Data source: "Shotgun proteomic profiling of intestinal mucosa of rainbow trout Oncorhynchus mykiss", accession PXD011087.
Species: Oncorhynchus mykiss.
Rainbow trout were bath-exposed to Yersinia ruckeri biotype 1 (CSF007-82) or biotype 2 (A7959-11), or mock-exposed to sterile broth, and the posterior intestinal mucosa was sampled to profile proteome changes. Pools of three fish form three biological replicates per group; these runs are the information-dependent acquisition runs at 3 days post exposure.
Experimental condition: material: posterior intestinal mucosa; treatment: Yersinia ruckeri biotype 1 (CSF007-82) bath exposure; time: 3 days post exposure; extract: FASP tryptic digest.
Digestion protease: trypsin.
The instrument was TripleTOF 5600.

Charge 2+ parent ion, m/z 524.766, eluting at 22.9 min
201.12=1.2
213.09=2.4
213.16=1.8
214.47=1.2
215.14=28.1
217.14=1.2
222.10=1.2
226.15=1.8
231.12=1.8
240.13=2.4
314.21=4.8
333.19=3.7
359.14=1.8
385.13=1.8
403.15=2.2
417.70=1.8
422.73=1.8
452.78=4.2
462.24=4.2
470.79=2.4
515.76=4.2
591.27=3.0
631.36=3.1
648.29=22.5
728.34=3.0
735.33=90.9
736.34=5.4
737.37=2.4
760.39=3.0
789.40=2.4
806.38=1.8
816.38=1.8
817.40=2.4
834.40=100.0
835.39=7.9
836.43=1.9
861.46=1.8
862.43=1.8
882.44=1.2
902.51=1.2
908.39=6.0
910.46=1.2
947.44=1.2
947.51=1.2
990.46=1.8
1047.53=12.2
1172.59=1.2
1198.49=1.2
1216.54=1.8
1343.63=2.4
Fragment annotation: b2 = 215.14 | b3 = 314.21 | y3 = 333.19 | y8 2+ = 417.70 | y4 = 462.24 | prec-H2O 2+ = 515.76 | y5 = 591.27 | y6 = 648.29 | y7 = 735.33 | y8-H2O = 816.38 | y8 = 834.40
Possible identities:
1. TLVSGEEASR, confident, 99%
Chemical formula: C42H73N13O18
Bonds covered: 6 of 9
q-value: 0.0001
Neutral mass: 1047.517 Da
Residues whose order the peaks leave open: T1-L2, A8-R10